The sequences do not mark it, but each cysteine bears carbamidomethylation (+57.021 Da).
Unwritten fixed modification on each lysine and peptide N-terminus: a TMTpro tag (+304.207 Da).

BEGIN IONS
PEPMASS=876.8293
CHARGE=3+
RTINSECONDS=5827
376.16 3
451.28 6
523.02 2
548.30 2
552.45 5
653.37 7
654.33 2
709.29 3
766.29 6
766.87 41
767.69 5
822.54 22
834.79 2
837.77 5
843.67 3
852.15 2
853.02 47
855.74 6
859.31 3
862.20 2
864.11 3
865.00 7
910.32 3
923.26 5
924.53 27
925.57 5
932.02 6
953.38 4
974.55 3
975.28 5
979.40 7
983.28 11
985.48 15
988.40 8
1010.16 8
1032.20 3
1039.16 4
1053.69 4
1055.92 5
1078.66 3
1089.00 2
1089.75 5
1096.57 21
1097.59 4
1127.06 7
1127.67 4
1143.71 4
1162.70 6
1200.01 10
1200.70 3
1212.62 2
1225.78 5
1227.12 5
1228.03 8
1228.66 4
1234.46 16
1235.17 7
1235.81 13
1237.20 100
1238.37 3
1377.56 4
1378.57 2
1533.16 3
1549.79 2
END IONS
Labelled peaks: [(451.28, "y1"), (552.45, "y2"), (653.37, "y3"), (924.53, "y6"), (1096.57, "y8"), (822.54, "y10^2"), (1010.16, "y13^2"), (1053.69, "y14^2"), (1127.06, "y15^2"), (376.16, "b1"), (985.48, "b6"), (766.87, "b8^2"), (853.02, "b10^2"), (932.02, "b12^2"), (988.40, "b13^2"), (1039.16, "b14^2"), (1089.75, "b15^2"), (654.33, "y3 M+1"), (925.57, "y6 M+1"), (1097.59, "y8 M+1")]
Proposed peptide: AFSLFDKDGDGTITTK (confidence 0.99)
Mods: only the fixed ones
Chemical formula: C100[13C]21H193N21[15N]6O36
Monoisotopic mass: 2627.4628 Da
Error: +1.2 ppm
Explained intensity: 45%
Neutral mass: 2627.466 Da
Termini: one end was not made by the enzyme
Stretches of unproven order: L4-D6, K7-D8, G9-D10, G11-T12

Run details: The biological source of the sample is Mus musculus. Sample conditions: material: retina; mixed conditions: nine mouse strains at 4, 12 and 18 months, both sexes, plus pooled carrier channel. The protein sample was treated with trypsin for digestion. Mass spectrometer: Orbitrap Eclipse. Fragmentation method: CID. Expect fragment mass errors of up to 0.5 m/z.